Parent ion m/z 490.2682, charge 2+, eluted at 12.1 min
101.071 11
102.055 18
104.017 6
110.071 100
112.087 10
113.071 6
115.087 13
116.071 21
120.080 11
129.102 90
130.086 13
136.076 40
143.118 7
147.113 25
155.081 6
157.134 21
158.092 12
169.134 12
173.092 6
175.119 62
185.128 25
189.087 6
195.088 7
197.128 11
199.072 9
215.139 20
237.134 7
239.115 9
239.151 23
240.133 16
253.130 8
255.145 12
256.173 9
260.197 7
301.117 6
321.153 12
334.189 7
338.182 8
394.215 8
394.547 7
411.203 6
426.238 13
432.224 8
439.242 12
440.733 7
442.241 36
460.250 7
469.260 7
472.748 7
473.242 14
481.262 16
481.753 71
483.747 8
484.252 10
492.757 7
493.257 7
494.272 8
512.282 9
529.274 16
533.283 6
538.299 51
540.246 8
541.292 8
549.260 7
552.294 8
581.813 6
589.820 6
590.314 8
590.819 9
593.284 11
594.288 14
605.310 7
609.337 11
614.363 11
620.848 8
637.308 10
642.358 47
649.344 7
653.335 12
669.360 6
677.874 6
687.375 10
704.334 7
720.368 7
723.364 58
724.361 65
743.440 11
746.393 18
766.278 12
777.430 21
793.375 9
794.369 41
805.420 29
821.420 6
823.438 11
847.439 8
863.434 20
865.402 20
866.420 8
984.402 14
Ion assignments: y1 +R at 175.119, y2 +Y at 338.182, y4 +SL at 538.299, y6 +AD at 724.361, y7^2 +R at 440.733, b4 at 442.241, b5 +S at 529.274, b6 +L at 642.358, b7 +Y at 805.420, y1-NH3 at 158.092, y2-NH3 at 321.153, y7-NH3 at 863.434, y7-NH3^2 at 432.224, b2-NH3 at 239.151, a6 at 614.363, a7 at 777.430, precursor-H2O^2 at 481.262, precursor-NH3^2 at 481.753, Imm-R-NH3 at 112.087, Imm-Y at 136.076
Candidate peptides:
* VRADSLYR [99%]
Chemical formula: C42H70N14O13 | Share of listed intensity explained: 35% | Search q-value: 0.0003 | Protein: ABC transporter related (Amuc_0358, B2UMZ1) | Location: 66-73 | Organism: Akkermansia muciniphila | Order not shown by the fragments: A3-D4

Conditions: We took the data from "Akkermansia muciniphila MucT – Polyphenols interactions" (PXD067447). The specimen is from Akkermansia muciniphila ATCC BAA-835. Conditions of this sample: strain: MucT (ATCC BAA-835); material: cells; medium: basal medium; treatment: vehicle control; time: 12 h. For digestion, trypsin was used. MS instrument: Orbitrap Exploris 480 | fragmentation: HCD.